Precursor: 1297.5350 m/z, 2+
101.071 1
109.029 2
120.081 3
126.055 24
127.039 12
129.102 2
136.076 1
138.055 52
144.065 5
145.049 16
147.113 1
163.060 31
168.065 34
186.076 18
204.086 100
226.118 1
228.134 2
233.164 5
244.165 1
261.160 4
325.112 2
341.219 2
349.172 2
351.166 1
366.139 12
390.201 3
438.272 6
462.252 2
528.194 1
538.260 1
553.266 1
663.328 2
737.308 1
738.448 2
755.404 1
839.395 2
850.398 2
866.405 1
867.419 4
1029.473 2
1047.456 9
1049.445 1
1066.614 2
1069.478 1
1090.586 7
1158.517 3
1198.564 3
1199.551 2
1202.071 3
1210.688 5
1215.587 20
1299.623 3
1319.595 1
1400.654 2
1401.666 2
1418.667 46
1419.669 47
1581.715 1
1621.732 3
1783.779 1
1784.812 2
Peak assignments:
- y1 +K, 147.113
- y3 +SD, 349.172
- y4 +L, 462.252
- y6 +SN, 663.328
- b2 +FL, 261.160
- b3 +E, 390.201
- b4 +Y, 553.266
- b7 +SNL, 867.419
- b9 +SD, 1069.478
- y1-H2O, 129.102
- b6-NH3, 737.308
- b7-NH3, 850.398
- a2, 233.164
- ox HexNAc fragment, 138.055
- ox HexNAc fragment, 144.065
- ox HexNAc-2H2O, 168.065
- ox HexNAc-H2O, 186.076
- ox HexNAc, 204.086
- ox HexHexNAc, 366.139
- ox Hex2HexNAc, 528.194
- Y0, 1215.587
- Y1, 1418.667
- Y2, 1621.732
- Y3, 1783.779
- NL internal, 228.134
- Imm-F, 120.081
- Imm-Y, 136.076
- Y1 M+1, 1419.669
Likeliest peptide: FLEYSN[Glycan:HexNAc2Hex6]LSDK (90%)
PTMs: an N-glycan of composition HexNAc2Hex6 on N6
Formula: C107H168N14O59
Calculated monoisotopic mass: 2593.0576 Da
Mass error: -0.8 ppm
Intensity explained: 71%
Neutral mass: 2593.055 Da

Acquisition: Source organism: Drosophila melanogaster. Protease used: trypsin. Measured on Q Exactive (HCD).